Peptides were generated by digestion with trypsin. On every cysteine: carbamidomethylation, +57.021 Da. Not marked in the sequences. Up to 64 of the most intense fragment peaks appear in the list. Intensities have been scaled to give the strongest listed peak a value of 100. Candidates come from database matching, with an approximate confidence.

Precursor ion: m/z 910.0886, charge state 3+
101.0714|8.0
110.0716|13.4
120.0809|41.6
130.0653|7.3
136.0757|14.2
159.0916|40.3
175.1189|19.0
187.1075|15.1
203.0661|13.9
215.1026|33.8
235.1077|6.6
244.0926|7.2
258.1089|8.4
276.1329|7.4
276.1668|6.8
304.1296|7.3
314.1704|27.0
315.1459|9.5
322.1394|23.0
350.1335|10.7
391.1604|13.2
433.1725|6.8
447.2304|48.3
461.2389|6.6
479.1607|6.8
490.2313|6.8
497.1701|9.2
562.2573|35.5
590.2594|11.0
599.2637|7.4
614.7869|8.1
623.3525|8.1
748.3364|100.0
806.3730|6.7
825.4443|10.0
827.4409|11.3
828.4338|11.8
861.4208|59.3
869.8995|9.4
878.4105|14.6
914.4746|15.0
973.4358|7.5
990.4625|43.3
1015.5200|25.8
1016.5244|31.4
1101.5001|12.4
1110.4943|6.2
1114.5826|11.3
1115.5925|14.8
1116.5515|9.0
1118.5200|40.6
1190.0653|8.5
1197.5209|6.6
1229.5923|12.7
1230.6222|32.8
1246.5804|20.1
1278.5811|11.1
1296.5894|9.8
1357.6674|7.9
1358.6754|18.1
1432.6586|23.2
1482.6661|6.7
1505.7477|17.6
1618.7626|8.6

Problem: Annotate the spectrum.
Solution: 175.12 (y1 +R); 447.23 (y4 +SNA); 562.26 (y5 +D); 748.34 (y6 +W); 861.42 (y7 +I); 990.46 (y8 +E); 1118.52 (y9 +Q); 1246.58 (y10 +Q); 1432.66 (y11 +W); 1618.76 (y13 +SV); 878.41 (y14^2+ +H); 1116.55 (y18^2+); 1190.07 (y19^2+ +M[Oxidation]); 203.07 (b2 +SN[Deamidated]); 350.13 (b3 +F); 497.17 (b4 +M[Oxidation]); 973.44 (b8); 1110.49 (b9 +H); 1197.52 (b10 +S); 599.26 (b10^2+); 1296.59 (b11 +V); 1482.67 (b12 +W); 869.90 (b14^2+ +QQ); 1101.50 (y9-NH3); 614.79 (y10-H2O^2+); 433.17 (b4-CH4SO); 479.16 (b4-H2O); 590.26 (b10-H2O^2+); 1278.58 (b11-H2O); 322.14 (a3); 187.11 (int SV); 258.11 (int QE); 315.15 (int WQ); 101.07 (immonium Q); 110.07 (immonium H); 120.08 (immonium F); 136.08 (immonium Y); 159.09 (immonium W)

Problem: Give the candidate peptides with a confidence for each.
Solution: SN[Deamidated]FM[Oxidation]SYLIHSVWQQEIWDSNAR 0.98